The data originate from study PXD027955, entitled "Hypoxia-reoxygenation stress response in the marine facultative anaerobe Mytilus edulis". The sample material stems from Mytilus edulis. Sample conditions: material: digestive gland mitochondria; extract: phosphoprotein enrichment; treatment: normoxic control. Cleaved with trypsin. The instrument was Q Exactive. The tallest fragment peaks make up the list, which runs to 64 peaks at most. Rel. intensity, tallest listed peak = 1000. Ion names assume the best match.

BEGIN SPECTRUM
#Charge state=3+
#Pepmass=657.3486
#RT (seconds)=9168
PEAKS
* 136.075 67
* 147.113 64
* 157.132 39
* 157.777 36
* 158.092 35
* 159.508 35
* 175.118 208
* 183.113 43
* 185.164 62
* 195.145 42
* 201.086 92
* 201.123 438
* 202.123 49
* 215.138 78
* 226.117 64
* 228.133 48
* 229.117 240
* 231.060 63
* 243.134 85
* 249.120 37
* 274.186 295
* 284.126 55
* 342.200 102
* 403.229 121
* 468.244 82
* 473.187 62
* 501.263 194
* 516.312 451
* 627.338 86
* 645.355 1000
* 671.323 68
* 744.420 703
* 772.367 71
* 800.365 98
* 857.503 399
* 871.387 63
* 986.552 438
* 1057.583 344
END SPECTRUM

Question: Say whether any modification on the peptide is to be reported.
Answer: No, there is none to report.

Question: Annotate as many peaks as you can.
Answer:
m/z 175.12: y1 +R
m/z 274.19: y2 +V
m/z 403.23: y3 +E
m/z 516.31: y4 +L
m/z 645.36: y5 +E
m/z 744.42: y6 +V
m/z 857.50: y7 +L
m/z 986.55: y8 +E
m/z 1057.58: y9 +A
m/z 229.12: b2 +ID
m/z 342.20: b3 +L
m/z 671.32: b6 +VDD
m/z 800.37: b7 +E
m/z 158.09: y1-NH3
m/z 627.34: y5-H2O
m/z 201.12: a2
m/z 772.37: a7
m/z 201.09: internal-AE
m/z 215.14: internal-EL-CO
m/z 231.06: internal-DD
m/z 243.13: internal-EL
m/z 473.19: internal-DDEL

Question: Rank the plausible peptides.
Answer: IDLVDDELAELVELEVR
Chance of being right: 0.99

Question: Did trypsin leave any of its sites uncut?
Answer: None present.

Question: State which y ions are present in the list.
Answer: y1, y2, y3, y4, y5, y6, y7, y8 and y9.

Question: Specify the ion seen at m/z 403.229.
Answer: Ion: y3. m/z: 403.229. Corresponds to the last 3 residues (EVR), charge 1+.